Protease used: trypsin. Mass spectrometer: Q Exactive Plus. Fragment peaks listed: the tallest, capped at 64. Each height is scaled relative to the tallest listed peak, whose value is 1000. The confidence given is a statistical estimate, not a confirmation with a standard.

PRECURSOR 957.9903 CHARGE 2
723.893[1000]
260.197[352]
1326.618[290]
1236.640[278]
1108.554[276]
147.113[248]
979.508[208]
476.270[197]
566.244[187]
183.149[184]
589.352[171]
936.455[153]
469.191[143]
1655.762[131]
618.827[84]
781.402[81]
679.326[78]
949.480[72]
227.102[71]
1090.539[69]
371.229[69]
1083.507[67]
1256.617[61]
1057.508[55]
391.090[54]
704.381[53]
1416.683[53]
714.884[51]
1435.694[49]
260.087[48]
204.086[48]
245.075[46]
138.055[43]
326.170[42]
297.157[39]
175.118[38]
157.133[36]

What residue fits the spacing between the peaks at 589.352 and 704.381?
They sit 115.029 apart, and that matches aspartate (D) (residue mass 115.027).

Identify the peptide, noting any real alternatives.
1) [Gln->pyro-Glu]-QLEDPIKEFQDISELK (99%)

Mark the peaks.
147.11 is y1, 245.08 is int ED, 260.20 is y2, 326.17 is a3, 371.23 is y3-H2O, 469.19 is b4, 476.27 is y4, 566.24 is b5, 589.35 is y5, 618.83 is y10++, 679.33 is b6, 704.38 is y6, 714.88 is y12-H2O++, 723.89 is y12++, 781.40 is y13++, 936.46 is b8, 949.48 is p-NH3++, 979.51 is y8, 1090.54 is y9-H2O, 1108.55 is y9, 1236.64 is y10, 1326.62 is b11, 1655.76 is b14

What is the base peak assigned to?
The peak at m/z 723.893 is assigned to y12++, which represents the last 12 residues (PIKEFQDISELK), charge 2+.